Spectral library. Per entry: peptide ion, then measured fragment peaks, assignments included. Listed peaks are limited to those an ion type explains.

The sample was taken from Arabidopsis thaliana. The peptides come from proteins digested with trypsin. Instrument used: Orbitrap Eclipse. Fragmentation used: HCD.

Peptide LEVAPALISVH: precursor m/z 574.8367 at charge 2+
> 86.096 : 28.8 <immonium L/I>
> 102.054 : 3.5 <immonium E>
> 110.071 : 6.0 <immonium H>
> 156.076 : 16.5 <y1>
> 169.096 : 10.2 <AP internal>
> 171.112 : 4.8 <VA internal>
> 201.123 : 6.4 <IS internal>
> 215.138 : 48.1 <a2>
> 243.133 : 100.0 <b2>
> 255.145 : 6.3 <y2>
> 342.201 : 28.4 <b3>
> 368.721 : 27.2 <y7++>
> 395.266 : 15.5 <PALI internal>
> 413.237 : 8.9 <b4>
> 455.262 : 8.7 <y4>
> 482.296 : 6.7 <PALIS internal>
> 568.345 : 9.7 <y5>
> 736.435 : 45.9 <y7>
> 807.468 : 18.1 <y8>
> 906.533 : 22.4 <y9>
Match probability: 0.99